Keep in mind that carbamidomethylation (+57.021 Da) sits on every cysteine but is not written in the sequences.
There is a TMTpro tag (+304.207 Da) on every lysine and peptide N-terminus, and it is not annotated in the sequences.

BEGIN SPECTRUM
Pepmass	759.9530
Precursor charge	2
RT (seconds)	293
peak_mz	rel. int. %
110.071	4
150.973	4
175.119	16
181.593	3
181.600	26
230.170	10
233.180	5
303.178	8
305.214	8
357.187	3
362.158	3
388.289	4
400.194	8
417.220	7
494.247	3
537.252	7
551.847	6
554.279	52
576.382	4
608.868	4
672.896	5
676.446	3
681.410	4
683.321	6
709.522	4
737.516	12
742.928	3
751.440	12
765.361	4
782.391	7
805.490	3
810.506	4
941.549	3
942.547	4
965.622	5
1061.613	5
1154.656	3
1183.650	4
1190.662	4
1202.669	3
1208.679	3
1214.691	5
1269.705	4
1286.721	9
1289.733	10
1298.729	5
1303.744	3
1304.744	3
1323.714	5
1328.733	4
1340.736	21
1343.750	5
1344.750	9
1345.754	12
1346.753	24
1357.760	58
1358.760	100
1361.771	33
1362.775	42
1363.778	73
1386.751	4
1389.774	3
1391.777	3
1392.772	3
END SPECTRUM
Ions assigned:
y1	175.119
y2	303.178
y3	417.220
y4	554.279
y5	683.321
y6	782.391
b1	737.516
b3	965.622
b4++	551.847
b5++	608.868
b6++	672.896
y3-NH3	400.194
y4-NH3	537.252
y6-NH3	765.361
a1	709.522
precursor-NH3++	751.440
imm H	110.071
intact tag	305.214
What it could be: {"KVEHNQR": "almost certain"}
Modifications: only the fixed ones; Elemental formula: C53[13C]14H113N17[15N]4O18; Monoisotopic mass: 1517.8924 Da; Precursor error: -0.6 ppm; Measured neutral mass: 1517.891 Da; Stretches of unproven order: none

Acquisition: The specimen is from Mus musculus. Experimental condition: material: liver; mixed channels: liver from 8 mouse strains (129S1/SvImJ, A/J, C57BL/6J, CAST/EiJ, NOD/ShiLtJ, NZO/HlLtJ, PWK/PhJ, WSB/EiJ). Digestion of the proteins employed trypsin. MS/MS on Orbitrap Eclipse, fragmentation by HCD.